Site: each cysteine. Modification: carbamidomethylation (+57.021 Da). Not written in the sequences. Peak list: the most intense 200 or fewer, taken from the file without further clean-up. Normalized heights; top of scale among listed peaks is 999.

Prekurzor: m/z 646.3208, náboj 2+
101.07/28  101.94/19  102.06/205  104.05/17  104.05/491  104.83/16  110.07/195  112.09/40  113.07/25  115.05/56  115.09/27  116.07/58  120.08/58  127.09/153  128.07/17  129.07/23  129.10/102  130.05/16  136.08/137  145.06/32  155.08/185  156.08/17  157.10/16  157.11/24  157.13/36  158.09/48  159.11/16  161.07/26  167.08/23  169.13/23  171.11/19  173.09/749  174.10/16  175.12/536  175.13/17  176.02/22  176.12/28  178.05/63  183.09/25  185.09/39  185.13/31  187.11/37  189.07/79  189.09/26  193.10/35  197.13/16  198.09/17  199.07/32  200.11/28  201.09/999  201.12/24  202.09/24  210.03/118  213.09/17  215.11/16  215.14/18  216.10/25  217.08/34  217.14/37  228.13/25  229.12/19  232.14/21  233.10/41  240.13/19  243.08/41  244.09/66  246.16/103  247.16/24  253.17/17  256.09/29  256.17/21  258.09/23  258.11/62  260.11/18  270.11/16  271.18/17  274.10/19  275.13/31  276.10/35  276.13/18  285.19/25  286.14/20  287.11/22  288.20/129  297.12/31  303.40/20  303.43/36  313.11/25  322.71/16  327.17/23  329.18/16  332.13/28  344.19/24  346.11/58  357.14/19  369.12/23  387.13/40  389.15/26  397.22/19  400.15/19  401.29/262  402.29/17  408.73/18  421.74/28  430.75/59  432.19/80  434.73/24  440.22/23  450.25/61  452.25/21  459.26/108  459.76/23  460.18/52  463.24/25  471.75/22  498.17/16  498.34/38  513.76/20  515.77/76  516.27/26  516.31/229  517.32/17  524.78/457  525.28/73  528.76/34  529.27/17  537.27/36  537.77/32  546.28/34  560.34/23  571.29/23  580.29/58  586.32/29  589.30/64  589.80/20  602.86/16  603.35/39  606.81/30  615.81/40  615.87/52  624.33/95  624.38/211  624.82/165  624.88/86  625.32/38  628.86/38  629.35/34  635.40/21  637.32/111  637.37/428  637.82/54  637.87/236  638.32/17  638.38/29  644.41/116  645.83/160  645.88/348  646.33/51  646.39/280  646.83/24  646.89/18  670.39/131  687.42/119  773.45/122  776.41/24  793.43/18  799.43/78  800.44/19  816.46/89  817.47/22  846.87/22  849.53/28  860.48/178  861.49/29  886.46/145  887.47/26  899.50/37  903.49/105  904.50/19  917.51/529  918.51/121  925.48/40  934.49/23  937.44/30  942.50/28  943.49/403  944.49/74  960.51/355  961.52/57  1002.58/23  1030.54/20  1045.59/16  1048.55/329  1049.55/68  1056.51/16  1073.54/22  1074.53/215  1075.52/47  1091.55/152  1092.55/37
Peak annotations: y1 175.12 | y2 288.20 | y3 401.29 | y4 516.31 | y5 687.42 | y6 816.46 | y6++ 408.73 | y7 903.49 | y7++ 452.25 | y8 960.51 | y9 1091.55 | y9++ 546.28 | b2 201.09 | b3 332.13 | b4 389.15 | y1-H2O 157.11 | y1-NH3 158.09 | y2-NH3 271.18 | y5-NH3 670.39 | y6-NH3 799.43 | y7-NH3 886.46 | y8-H2O 942.50 | y8-NH3 943.49 | y8-H2O++ 471.75 | y9-H2O 1073.54 | y9-NH3 1074.53 | y9-H2O++ 537.27 | y9-NH3++ 537.77 | a2 173.09 | parent-H2O++ 637.32 | int. GS 145.06 | int. MG-CO 161.07 | int. MG 189.07 | int. SE-CO 189.09 | int. SE-H2O 199.07 | int. DL-CO 201.12 | int. SE 217.08 | int. DL 229.12 | int. GSE-H2O 256.09 | int. MGS-H2O 258.09 | int. GSE 274.10 | int. MGS 276.10 | int. EK(carb)DL 529.27 | imm(E) 102.06 | imm(M) 104.05 | imm(R-NH3) 112.09 | a2 isotope 174.10 | y1 isotope 176.12 | b2 isotope 202.09 | y3 isotope 402.29 | y4 isotope 517.32 | parent-H2O++ isotope 637.82 | parent-H2O++ 2nd isotope 638.32 | y6 isotope 817.47 | y7-NH3 isotope 887.47 | y7 isotope 904.50 | y8-NH3 isotope 944.49 | y8 isotope 961.52 | y9-NH3 isotope 1075.52 | y9 isotope 1092.55
Call: AEMGSEK(carb)DLLR
Confidence: highly likely, 85%
Other contenders: none close
Formula: C52H90N16O20S | Explained intensity: 44% | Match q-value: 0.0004 | Stretches of unproven order: A1-E2

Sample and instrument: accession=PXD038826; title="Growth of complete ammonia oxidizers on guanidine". Organism(s): Candidatus Nitrospira inopinata. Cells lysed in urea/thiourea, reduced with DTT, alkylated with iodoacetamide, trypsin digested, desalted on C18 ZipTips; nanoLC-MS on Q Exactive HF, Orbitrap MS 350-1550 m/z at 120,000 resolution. Protease for the digest: trypsin. How were the spectra acquired? On Q Exactive HF, using HCD.